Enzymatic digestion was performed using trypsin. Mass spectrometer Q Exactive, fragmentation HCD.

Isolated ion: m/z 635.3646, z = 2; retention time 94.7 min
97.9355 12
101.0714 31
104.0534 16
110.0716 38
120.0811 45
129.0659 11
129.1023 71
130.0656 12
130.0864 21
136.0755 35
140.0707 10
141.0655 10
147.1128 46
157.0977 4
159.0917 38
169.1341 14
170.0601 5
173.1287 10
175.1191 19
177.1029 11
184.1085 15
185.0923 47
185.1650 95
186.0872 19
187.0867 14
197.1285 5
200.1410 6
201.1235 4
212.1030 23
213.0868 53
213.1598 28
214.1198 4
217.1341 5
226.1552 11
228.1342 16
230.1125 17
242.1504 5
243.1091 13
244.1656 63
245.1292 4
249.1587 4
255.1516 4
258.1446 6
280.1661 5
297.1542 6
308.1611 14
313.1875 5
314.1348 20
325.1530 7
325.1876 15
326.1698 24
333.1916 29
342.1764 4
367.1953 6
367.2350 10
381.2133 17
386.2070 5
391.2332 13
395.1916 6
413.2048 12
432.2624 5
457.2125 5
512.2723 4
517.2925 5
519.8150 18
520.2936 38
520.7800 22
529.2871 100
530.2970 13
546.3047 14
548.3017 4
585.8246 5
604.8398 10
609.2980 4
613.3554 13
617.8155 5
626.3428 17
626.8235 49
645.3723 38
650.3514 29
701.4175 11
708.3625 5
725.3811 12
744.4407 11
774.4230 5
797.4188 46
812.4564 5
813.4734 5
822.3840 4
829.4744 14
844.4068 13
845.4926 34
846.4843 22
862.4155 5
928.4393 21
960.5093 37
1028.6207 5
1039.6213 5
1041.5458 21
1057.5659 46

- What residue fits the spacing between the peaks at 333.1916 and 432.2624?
  Taking the difference yields 99.0708, in agreement with valine (V), residue mass 99.0684.

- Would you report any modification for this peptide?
  No reportable modification.

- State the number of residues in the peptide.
  Residues: 11.

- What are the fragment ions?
  y1 +K 147.1128
y2 +W 333.1916
y3 +V 432.2624
y4 +N 546.3047
y5 +V 645.3723
y6 +V 744.4407
y7 +T 845.4926
y8 +D 960.5093
y9 +P 1057.5659
y9^2 529.2871
y10^2 +L 585.8246
b2 +VL 213.1598
y1-18 129.1023
y1-17 130.0864
y9-17^2 520.7800
a2 185.1650
int. VVN 313.1875
int. PDT 314.1348
int. LPD 326.1698
int. PDTV 413.2048
int. PDTVV 512.2723
immonium W 159.0917

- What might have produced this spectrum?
    VLPDTVVNVWK [99%]

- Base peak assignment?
  The identity of the m/z 529.2871 peak is y9^2: the last 9 residues (PDTVVNVWK), charge 2+.

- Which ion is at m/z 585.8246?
  Assignment for m/z 585.8246: y10^2, i.e. the last 10 residues (LPDTVVNVWK), charge 2+.

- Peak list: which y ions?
  y1, y2, y3, y4, y5, y6, y7, y8, y9 and y10.

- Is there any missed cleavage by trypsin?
  It has none.